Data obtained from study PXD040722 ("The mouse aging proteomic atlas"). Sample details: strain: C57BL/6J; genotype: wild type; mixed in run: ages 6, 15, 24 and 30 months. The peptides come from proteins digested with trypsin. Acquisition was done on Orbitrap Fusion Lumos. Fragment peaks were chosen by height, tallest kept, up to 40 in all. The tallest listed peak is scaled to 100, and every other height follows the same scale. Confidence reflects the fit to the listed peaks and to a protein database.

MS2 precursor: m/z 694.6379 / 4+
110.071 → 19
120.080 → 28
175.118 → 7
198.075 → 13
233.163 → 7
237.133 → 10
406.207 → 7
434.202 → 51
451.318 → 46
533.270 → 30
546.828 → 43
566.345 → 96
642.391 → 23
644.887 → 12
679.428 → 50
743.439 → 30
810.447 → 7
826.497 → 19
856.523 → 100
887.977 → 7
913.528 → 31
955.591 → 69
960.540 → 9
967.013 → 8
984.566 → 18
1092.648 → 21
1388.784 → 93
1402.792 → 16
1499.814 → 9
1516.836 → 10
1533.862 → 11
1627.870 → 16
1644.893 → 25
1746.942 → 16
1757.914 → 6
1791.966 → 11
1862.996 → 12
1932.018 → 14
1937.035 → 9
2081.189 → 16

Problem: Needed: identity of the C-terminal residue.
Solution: Lysine (K).

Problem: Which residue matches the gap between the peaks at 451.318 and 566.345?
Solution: The distance between the peaks is 115.027, which fits the residue mass of aspartate (D), 115.027.

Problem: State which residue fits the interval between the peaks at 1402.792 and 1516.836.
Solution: gap=114.044; residue=asparagine (N); residue mass=114.043

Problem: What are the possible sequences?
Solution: EREQIK(+304.21)SLNNQFASFIDK(+304.21) [confident]

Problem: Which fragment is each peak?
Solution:
120.080 → Imm-F
434.202 → int. QFAS
451.318 → y(1)
566.345 → y(2)
679.428 → y(3)
826.497 → y(4)
887.977 → b(12)-NH3(2+)
913.528 → y(5)
967.013 → b(14)-NH3(2+)
984.566 → y(6)
1402.792 → b(9)
1499.814 → b(10)-NH3
1516.836 → b(10)
1627.870 → b(11)-NH3
1644.893 → b(11)
1791.966 → b(12)
1862.996 → b(13)
1932.018 → b(14)-H2O

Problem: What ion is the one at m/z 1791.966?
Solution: m/z 1791.966 is identified as b(12), representing the first 12 residues (EREQIKSLNNQF), charge 1+.

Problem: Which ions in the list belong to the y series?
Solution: y1, y2, y3, y4, y5 and y6.